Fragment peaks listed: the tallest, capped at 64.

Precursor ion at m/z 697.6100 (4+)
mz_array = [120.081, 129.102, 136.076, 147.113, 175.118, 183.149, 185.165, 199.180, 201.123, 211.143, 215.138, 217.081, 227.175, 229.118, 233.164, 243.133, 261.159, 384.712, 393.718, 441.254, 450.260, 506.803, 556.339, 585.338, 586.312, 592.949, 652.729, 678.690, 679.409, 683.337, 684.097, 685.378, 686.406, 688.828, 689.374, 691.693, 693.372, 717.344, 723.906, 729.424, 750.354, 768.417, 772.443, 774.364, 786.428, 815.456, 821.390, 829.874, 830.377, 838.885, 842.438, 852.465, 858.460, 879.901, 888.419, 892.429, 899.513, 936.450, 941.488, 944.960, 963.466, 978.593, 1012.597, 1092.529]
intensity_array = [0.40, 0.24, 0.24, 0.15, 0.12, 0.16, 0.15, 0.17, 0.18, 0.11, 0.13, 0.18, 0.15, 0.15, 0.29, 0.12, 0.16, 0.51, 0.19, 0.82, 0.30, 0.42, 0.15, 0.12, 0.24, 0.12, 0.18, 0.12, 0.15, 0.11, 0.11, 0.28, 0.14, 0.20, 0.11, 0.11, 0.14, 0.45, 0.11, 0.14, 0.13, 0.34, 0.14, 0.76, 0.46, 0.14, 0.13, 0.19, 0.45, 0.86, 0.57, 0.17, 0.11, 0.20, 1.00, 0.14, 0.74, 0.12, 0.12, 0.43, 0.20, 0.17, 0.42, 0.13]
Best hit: RNMALVTLLVENGADVQAAAHGDFFK
Certainty: secure, 99%
Monoisotopic mass: 2786.4174 Da
Bonds covered: 15 of 25
Measured neutral mass: 2786.411 Da
Order not shown by the fragments: R1-L5, A14-Q17, H21-D23
Assigned peaks: 120.081 [F immonium]; 129.102 [y1-H2O]; 147.113 [y1]; 199.180 [internal LL-CO]; 201.123 [internal VT]; 215.138 [internal TL]; 227.175 [internal LL]; 229.118 [internal VE]; 384.712 [b7-H2O++]; 393.718 [b7++]; 441.254 [y3]; 450.260 [b8++]; 506.803 [b9++]; 556.339 [b10++]; 586.312 [b5]; 685.378 [b6]; 688.828 [y13++]; 717.344 [y14++]; 750.354 [y6]; 768.417 [b7-H2O]; 774.364 [y15++]; 786.428 [b7]; 821.390 [y7]; 829.874 [y16-H2O++]; 830.377 [y16-NH3++]; 838.885 [y16++]; 879.901 [y17-NH3++]; 888.419 [y17++]; 892.429 [y8]; 899.513 [b8]; 936.450 [y18-NH3++]; 944.960 [y18++]; 963.466 [y9]; 1012.597 [b9]

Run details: Fragmentation technique: HCD. Origin: chemical peptide synthesis.